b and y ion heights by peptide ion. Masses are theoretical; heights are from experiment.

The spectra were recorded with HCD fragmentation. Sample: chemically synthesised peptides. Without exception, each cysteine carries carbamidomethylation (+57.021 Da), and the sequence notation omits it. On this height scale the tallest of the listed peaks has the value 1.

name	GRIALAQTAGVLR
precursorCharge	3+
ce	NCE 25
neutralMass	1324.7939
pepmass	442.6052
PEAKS
175.12/0.110(y(1)) 256.17/0.030(b(5)++) 258.17/0.030(y(5)++) 288.20/0.130(y(2)) 291.69/0.180(b(6)++) 308.69/0.050(y(6)++) 355.72/0.090(b(7)++) 372.72/0.020(y(7)++) 387.27/0.090(y(3)) 398.25/0.140(b(4))
406.24/0.100(b(8)++) 444.29/1.000(y(4)) 511.34/0.440(b(5)) 515.33/0.590(y(5)) 582.37/0.580(b(6)) 616.38/0.650(y(6)) 710.43/0.340(b(7)) 744.44/0.060(y(7)) 811.48/0.050(b(8)) 815.47/0.010(y(8))
939.54/0.010(b(10))
//

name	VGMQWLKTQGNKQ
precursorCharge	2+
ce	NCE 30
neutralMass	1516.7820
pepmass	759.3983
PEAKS
147.08/0.625(y(1)) 157.10/0.062(b(2)) 275.17/0.500(y(2)) 288.14/0.250(b(3)) 389.21/0.125(y(3)) 416.20/0.500(b(4)) 446.24/0.375(y(4)) 551.80/0.062(y(9)++) 574.29/0.375(y(5)) 602.28/0.438(b(5))
615.83/0.375(y(10)++) 675.34/0.688(y(6)) 681.35/0.375(y(11)++) 686.36/0.188(b(12)++) 709.86/0.562(y(12)++) 715.36/0.438(b(6)) 803.44/1.000(y(7)) 843.45/0.125(b(7)) 916.52/0.875(y(8)) 944.50/0.188(b(8))
1072.56/0.188(b(9)) 1102.60/0.812(y(9)) 1230.66/0.125(y(10)) 1243.63/0.250(b(11)) 1371.72/0.125(b(12))
//

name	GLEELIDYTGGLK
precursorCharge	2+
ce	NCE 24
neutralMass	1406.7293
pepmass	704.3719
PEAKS
147.11/0.040(y(1)) 171.11/0.330(b(2)) 260.20/0.010(y(2)) 300.16/0.190(b(3)) 317.22/0.030(y(3)) 374.24/0.100(y(4)) 429.20/0.290(b(4)) 433.73/0.020(y(8)++) 475.29/0.120(y(5)) 490.28/0.020(y(9)++)
542.28/0.360(b(5)) 619.32/0.060(y(11)++) 638.35/0.220(y(6)) 655.37/0.120(b(6)) 753.38/0.900(y(7)) 770.39/0.020(b(7)) 866.46/1.000(y(8)) 933.46/0.010(b(8)) 979.55/0.390(y(9)) 1108.59/0.270(y(10))
1237.63/0.120(y(11))
//

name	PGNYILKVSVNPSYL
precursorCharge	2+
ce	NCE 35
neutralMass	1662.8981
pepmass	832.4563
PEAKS
132.10/0.100(y(1)) 155.08/0.310(b(2)) 269.12/1.000(b(3)) 295.17/0.760(y(2)) 382.20/0.100(y(3)) 432.19/0.970(b(4)) 443.26/0.040(b(8)++) 479.25/0.610(y(4)) 545.27/0.720(b(5)) 593.29/0.080(y(5))
641.86/0.080(b(12)++) 658.36/0.570(b(6)) 685.38/0.040(b(13)++) 786.45/0.230(b(7)) 885.52/0.240(b(8)) 972.55/0.140(b(9)) 1006.56/0.110(y(9)) 1071.62/0.110(b(10)) 1119.64/0.080(y(10)) 1185.66/0.280(b(11))
1369.75/0.040(b(13))
//

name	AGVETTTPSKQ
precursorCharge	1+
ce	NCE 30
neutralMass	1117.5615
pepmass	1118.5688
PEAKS
275.17/0.120(y(2)) 357.18/0.090(b(4)) 458.22/0.080(b(5)) 459.26/1.000(y(4)) 559.27/0.070(b(6)) 560.30/0.260(y(5)) 660.32/0.090(b(7)) 661.35/0.120(y(6)) 762.40/0.080(y(7))
//

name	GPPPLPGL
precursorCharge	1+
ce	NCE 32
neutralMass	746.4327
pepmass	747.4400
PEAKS
155.08/0.310(b(2)) 252.13/0.310(b(3)) 286.18/0.260(y(3)) 349.19/0.230(b(4)) 462.27/0.830(b(5)) 593.37/1.000(y(6)) 690.42/0.050(y(7))
//

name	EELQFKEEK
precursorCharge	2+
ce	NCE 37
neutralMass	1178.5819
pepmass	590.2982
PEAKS
147.11/0.620(y(1)) 259.09/1.000(b(2)) 372.18/0.090(b(3)) 404.71/0.030(y(6)++) 405.20/0.600(y(3)) 461.26/0.160(y(7)++) 500.24/0.040(b(4)) 517.25/0.060(b(8)++) 525.78/0.020(y(8)++) 533.29/0.520(y(4))
680.36/0.830(y(5)) 775.40/0.130(b(6)) 808.42/0.230(y(6)) 904.44/0.090(b(7)) 921.50/0.310(y(7)) 1033.48/0.030(b(8)) 1050.55/0.020(y(8))
//

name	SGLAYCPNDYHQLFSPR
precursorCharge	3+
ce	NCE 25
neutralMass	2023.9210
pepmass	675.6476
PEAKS
145.06/0.020(b(2)) 258.14/0.490(b(3)) 272.17/0.030(y(2)) 329.18/0.250(b(4)) 359.20/0.070(y(3)) 442.74/0.020(y(7)++) 492.25/0.090(b(5)) 506.27/0.050(y(4)) 524.27/0.060(y(8)++) 581.79/0.010(y(9)++)
619.36/0.050(y(5)) 638.81/0.040(y(10)++) 652.28/0.050(b(6)) 687.33/1.000(y(11)++) 747.41/0.060(y(6)) 767.35/0.790(y(12)++) 848.88/0.880(y(13)++) 884.40/0.620(y(14)++) 940.94/0.030(y(15)++) 1047.54/0.030(y(8))
1162.56/0.010(y(9)) 1373.66/0.080(y(11))
//